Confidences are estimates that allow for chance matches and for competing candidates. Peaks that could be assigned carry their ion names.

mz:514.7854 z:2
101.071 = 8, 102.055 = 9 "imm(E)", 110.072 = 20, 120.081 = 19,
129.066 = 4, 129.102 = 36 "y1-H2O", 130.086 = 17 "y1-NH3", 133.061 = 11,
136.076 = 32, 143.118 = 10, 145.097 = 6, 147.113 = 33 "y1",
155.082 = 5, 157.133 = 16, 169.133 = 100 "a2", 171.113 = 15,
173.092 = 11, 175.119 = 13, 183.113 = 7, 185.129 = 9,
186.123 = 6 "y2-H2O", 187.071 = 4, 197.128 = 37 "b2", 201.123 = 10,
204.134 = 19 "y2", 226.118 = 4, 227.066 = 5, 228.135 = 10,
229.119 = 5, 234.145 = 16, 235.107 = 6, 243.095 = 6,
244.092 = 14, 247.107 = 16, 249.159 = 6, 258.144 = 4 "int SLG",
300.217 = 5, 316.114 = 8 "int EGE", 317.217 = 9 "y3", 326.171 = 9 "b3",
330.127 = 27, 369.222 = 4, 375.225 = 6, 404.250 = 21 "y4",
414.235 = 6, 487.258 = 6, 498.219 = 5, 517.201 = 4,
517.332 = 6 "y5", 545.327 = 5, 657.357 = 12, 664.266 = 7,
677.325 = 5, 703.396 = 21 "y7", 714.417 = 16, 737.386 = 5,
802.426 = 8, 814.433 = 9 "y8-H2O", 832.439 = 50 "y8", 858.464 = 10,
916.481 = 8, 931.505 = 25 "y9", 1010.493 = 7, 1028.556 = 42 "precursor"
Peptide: PVEGEISLGK
Probability correct: 99%
Modified residues: none | Calculated mass: 1027.5550 Da | Bond coverage: 8 of 9 | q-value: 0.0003 | Observed mass: 1027.556 Da

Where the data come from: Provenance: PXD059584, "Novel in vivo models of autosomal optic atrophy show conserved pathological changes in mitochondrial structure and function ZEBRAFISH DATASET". The sample derives from Danio rerio. The sample: material: larval heads. The protein sample was treated with trypsin for digestion. Instrument for these spectra: Q Exactive. Fragments with a clear isotope pattern were recalculated as singly charged ions.